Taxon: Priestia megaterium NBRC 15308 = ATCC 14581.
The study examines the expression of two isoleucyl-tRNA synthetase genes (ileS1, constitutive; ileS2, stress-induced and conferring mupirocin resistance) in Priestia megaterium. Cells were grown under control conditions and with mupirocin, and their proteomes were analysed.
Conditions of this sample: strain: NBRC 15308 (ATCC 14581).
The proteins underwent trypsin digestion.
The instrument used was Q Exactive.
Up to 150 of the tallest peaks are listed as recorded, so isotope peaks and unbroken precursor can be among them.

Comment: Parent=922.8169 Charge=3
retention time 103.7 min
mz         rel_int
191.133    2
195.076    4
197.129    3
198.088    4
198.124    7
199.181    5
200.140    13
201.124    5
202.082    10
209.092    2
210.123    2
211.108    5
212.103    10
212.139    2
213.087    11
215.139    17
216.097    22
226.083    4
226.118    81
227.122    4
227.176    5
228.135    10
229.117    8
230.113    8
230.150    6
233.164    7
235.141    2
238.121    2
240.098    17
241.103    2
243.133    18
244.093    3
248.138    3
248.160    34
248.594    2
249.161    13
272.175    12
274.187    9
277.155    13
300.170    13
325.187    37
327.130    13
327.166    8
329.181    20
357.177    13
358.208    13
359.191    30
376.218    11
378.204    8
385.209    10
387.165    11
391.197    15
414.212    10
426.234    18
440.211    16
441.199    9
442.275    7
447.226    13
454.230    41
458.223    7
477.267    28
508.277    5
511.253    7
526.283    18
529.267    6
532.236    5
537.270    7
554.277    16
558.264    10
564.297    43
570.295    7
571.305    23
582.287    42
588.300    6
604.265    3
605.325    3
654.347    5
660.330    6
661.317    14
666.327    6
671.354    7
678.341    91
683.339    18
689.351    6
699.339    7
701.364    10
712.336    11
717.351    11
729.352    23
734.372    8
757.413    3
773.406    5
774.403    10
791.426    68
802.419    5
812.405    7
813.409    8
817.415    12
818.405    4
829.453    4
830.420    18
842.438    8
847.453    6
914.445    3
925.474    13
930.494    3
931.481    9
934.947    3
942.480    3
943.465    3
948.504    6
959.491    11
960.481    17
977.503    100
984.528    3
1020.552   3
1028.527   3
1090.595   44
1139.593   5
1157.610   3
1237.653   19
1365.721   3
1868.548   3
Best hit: LETNLYLTPQVEQFIWLNSTQTK
Conf.: 99%
Other candidates: none found
Mods: none
Molecular formula: C127H196N30O39
Monoisotopic mass: 2765.4276 Da
Explained intensity: 75%
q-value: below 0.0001
Protein: Peptidase M23 family protein (BG04_5361, A0A0B6AQS7)
Protein positions: 59-81
Species: Priestia megaterium
Order not fixed by the main ion series: L1-E2, T3-N4, P9-E12, T22-K23
Fragment assignments: internal-TN-H2O (198.088), internal-PQ-CO (198.124), internal-NL-CO (200.140), internal-VE-CO (201.124), internal-NS (202.082), internal-VE-H2O (211.108), internal-TQ-H2O (212.103), a(2) (215.139), internal-TN (216.097), internal-PQ (226.118), internal-PQ isotope (227.122), internal-NL (228.135), internal-VE (229.117), internal-TQ (230.113), y(2)-H2O (230.150), b(2) (243.133), y(2) (248.160), internal-LY-CO (249.161), internal-IW-CO (272.175), internal-LY (277.155), internal-IW (300.170), internal-PQV (325.187), internal-TPQ (327.166), internal-TNL (329.181), internal-QVE (357.177), y(3)-H2O (358.208), y(3)-NH3 (359.191), y(3) (376.218), internal-YLT (378.204), internal-NLY (391.197), internal-WLN (414.212), internal-TPQV (426.234), b(4)-H2O (440.211), b(4)-NH3 (441.199), internal-PQVE (454.230), b(4) (458.223), y(4) (477.267), b(5)-NH3 (554.277), y(5) (564.297), b(5) (571.305), internal-PQVEQ (582.287), y(6)-H2O (660.330), y(6)-NH3 (661.317), y(6) (678.341), b(6)-NH3 (717.351), internal-PQVEQF (729.352), b(6) (734.372), y(7)-H2O (773.406), y(7)-NH3 (774.403), y(7) (791.426), b(7)-NH3 (830.420), b(7) (847.453), b(8)-H2O (930.494), b(8)-NH3 (931.481), b(8) (948.504), y(8)-H2O (959.491), y(8) (977.503), b(9)-NH3 (1028.527), y(9) (1090.595), y(10) (1237.653), y(11) (1365.721)